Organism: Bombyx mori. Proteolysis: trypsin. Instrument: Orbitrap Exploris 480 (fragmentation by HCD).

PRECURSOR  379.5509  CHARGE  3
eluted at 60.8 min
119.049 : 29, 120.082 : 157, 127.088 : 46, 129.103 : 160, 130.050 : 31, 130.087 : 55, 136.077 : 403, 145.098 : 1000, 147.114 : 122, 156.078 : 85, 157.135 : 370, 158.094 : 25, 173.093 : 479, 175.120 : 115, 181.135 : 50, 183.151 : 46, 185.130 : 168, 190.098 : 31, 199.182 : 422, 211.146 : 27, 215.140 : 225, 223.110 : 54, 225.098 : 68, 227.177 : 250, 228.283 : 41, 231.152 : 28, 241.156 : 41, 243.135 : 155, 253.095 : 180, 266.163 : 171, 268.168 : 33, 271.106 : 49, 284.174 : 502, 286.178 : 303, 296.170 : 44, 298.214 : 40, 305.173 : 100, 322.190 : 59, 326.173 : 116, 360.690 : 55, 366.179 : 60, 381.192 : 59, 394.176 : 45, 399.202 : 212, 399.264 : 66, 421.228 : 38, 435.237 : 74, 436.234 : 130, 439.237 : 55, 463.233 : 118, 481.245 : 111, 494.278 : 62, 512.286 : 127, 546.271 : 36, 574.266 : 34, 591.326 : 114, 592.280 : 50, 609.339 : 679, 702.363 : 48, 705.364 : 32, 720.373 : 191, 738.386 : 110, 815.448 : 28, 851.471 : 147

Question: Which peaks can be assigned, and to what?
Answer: 129.103 [y1-H2O+], 130.087 [y1-NH3+], 145.098 [a2+], 147.114 [y1+], 157.135 [internal-AI-CO], 173.093 [b2+], 183.151 [internal-PL-CO], 185.130 [internal-AI], 199.182 [internal-IL-CO], 211.146 [internal-PL], 215.140 [internal-LE-CO], 225.098 [internal-DH-CO], 227.177 [internal-IL], 243.135 [internal-LE], 253.095 [internal-DH], 266.163 [y2-H2O+], 268.168 [b3-H2O+], 284.174 [y2+], 286.178 [b3+], 296.170 [y5-H2O++], 298.214 [internal-AIL], 305.173 [y5++], 322.190 [y8+++], 326.173 [internal-PLD], 360.690 [y6-H2O++], 366.179 [internal-LDH], 381.192 [y3-H2O+], 399.202 [y3+], 399.264 [b4+], 463.233 [internal-PLDH], 494.278 [y4-H2O+], 512.286 [y4+], 591.326 [y5-H2O+], 609.339 [y5+], 720.373 [y6-H2O+], 738.386 [y6+], 851.471 [y7+]

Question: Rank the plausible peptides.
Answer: TAILEPLDHK [near certain]